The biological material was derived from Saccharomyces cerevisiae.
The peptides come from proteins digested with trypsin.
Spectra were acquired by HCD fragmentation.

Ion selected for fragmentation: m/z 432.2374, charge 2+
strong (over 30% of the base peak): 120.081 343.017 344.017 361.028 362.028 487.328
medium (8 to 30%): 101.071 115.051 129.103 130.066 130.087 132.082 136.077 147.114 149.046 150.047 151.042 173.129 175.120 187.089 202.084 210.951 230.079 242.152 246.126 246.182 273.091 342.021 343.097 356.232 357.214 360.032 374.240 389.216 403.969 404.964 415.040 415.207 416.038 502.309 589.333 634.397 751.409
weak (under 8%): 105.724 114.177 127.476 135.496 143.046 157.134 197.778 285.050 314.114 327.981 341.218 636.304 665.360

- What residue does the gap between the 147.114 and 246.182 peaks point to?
  The gap is 99.068, which matches valine (V), residue mass 99.068.

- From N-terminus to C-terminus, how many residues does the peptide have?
  It has 7 residues.

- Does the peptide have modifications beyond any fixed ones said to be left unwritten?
  No modifications to list.

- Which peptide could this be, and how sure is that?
  NDFLQVK (prob. 0.99)

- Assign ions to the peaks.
  101.071 [imm Q] | 120.081 [imm F] | 129.103 [y1-H2O] | 130.087 [y1-NH3] | 147.114 [y1] | 202.084 [a2] | 230.079 [b2] | 246.182 [y2] | 341.218 [int(LQV)] | 356.232 [y3-H2O] | 357.214 [y3-NH3] | 374.240 [y3] | 487.328 [y4] | 634.397 [y5]

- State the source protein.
  Rotenone-insensitive NADH-ubiquinone oxidoreductase, mitochondrial (NDI1, P32340), residues 367 to 373.